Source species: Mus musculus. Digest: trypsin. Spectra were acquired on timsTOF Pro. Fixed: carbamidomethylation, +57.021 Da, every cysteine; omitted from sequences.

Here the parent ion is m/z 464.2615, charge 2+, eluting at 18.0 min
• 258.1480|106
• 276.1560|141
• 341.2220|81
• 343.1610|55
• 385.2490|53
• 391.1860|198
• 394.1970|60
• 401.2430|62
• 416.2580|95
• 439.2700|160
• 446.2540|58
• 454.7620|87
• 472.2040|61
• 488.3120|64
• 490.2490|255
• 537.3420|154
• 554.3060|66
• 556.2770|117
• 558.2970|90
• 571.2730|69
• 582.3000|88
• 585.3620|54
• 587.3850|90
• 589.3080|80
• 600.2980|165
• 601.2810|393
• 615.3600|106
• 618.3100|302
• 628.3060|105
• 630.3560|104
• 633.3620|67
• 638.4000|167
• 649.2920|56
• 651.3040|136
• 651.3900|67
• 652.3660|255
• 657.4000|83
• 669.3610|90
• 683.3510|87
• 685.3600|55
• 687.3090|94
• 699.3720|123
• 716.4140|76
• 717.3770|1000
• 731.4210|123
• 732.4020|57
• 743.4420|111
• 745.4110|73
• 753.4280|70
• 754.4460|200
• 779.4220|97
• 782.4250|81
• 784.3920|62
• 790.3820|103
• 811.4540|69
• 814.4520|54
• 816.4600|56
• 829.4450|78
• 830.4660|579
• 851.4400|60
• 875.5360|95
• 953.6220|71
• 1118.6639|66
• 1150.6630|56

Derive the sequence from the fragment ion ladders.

From precursor m/z 464.2615 and charge 2+, the neutral mass comes to 926.508 Da.

The y series goes from the C-terminus, and its starting value is water plus a proton (19.018):
y2 276.1560: +257.1382 = a gap that may be E + K, or R + T (this step gives no order)
y3 391.1860: +115.0300 = D
y4 490.2490: +99.0630 = V
y5 618.3100: +128.0610 = Q
y6 717.3770: +99.0670 = V
y7 830.4660: +113.0890 = L/I
From the last y ion to the intact peptide (MH+): 97.05 = P

The b-ion series, read from the N-terminus, with a start of 1.007 (one proton):
b? 537.3420: +536.3347 = an unassigned stretch
b? 652.3660: +115.0240 = D
Last b ion to whole peptide (MH+, less water): 257.14 = a gap that may be E + K, or R + T (this step gives no order)

Combined: PLVQVD(257.1382 Da). These steps give only the mass of each gap. Read L as L or I.

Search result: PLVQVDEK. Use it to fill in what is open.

257.1382 Da is EK, whose residues add up to 257.138.
Its calculated mass is 926.507 Da, and the precursor gives 926.508.

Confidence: very strong
Explained peaks: 276.16 [y2], 391.19 [y3], 490.25 [y4], 618.31 [y5], 717.38 [y6], 830.47 [y7], 537.34 [b5], 652.37 [b6], 258.15 [y2-H2O], 600.30 [y5-H2O], 601.28 [y5-NH3], 699.37 [y6-H2O], 343.16 [int QVD], 472.20 [int QVDE]